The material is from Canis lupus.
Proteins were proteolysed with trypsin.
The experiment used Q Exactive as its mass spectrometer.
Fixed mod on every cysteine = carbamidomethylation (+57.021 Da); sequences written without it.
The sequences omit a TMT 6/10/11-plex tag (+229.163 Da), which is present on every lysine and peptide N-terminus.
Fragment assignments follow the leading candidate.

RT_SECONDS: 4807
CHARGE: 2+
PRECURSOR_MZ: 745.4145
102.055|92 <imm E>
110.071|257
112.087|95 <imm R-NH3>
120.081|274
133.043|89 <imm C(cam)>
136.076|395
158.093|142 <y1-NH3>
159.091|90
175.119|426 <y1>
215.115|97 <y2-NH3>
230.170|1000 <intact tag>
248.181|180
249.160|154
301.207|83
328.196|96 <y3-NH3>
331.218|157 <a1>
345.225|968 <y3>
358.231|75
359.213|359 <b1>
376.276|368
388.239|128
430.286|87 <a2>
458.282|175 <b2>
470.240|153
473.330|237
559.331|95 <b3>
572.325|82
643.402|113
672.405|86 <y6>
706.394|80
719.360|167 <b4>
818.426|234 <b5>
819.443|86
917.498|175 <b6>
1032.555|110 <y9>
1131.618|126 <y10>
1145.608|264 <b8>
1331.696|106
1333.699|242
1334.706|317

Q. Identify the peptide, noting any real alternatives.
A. EVTCVVLDLGR (confident)

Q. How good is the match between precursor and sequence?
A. Error -1.9 ppm vs. calculated m/z 745.4159.

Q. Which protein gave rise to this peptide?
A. Ig-like domain-containing protein (A0A8I3RZS1), residues 276 to 286; number of other genes with the same peptide: 7.

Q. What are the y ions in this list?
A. y1, y3, y6, y9 and y10.

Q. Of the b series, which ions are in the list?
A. b1, b2, b3, b4, b5, b6 and b8.